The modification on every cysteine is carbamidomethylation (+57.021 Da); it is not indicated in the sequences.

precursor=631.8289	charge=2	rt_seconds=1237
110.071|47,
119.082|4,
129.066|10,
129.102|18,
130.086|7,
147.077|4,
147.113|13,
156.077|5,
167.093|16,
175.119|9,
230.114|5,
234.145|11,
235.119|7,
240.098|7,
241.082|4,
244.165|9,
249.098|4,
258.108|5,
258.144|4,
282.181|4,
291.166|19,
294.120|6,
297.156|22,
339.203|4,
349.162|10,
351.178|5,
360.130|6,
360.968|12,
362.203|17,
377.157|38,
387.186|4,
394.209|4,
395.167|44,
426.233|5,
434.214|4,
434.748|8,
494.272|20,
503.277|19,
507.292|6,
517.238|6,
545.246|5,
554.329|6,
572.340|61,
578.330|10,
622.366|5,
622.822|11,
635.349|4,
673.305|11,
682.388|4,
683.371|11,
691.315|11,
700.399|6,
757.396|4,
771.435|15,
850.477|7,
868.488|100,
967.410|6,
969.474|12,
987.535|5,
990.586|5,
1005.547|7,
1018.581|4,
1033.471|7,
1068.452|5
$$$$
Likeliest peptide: EQHPAQPLAGSK
How sure: very strong, 99%
Not ruled out: -
PTMs: none | Theoretical neutral mass: 1261.6415 Da | Error: +1.4 ppm | Explained intensity: 80% | Taxon: Homo sapiens
Assignments: 110.071 -> H immonium; 129.066 -> internal AG; 129.102 -> y1-H2O+; 130.086 -> y1-NH3+; 147.113 -> y1+; 230.114 -> a2+; 234.145 -> y2+; 235.119 -> internal HP; 240.098 -> b2-H2O+; 241.082 -> b2-NH3+; 258.108 -> b2+; 282.181 -> internal PLA; 291.166 -> y3+; 297.156 -> internal PAQ; 339.203 -> internal QPL; 362.203 -> y4+; 377.157 -> b3-H2O+; 394.209 -> internal PAQP; 395.167 -> b3+; 426.233 -> y9-NH3++; 434.214 -> internal QHPA; 434.748 -> y9++; 494.272 -> y10-H2O++; 503.277 -> y10++; 507.292 -> internal PAQPL; 545.246 -> b5-H2O+; 554.329 -> y6-H2O+; 572.340 -> y6+; 578.330 -> internal PAQPLA; 622.822 -> prec-H2O++; 673.305 -> b6-H2O+; 682.388 -> y7-H2O+; 683.371 -> y7-NH3+; 691.315 -> b6+; 700.399 -> y7+; 771.435 -> y8+; 850.477 -> y9-H2O+; 868.488 -> y9+; 987.535 -> y10-H2O+; 1005.547 -> y10+

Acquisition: Organism: Homo sapiens. Recorded for this sample: clinical group: histologically normal; time: adult; material: CD8+ T cells; extract: SDS-PAGE gel protein fractionation; method: gel fractionation, LTQ Orbitrap Elite; fraction: 05. Cleaved with trypsin. Precursors were fragmented using HCD.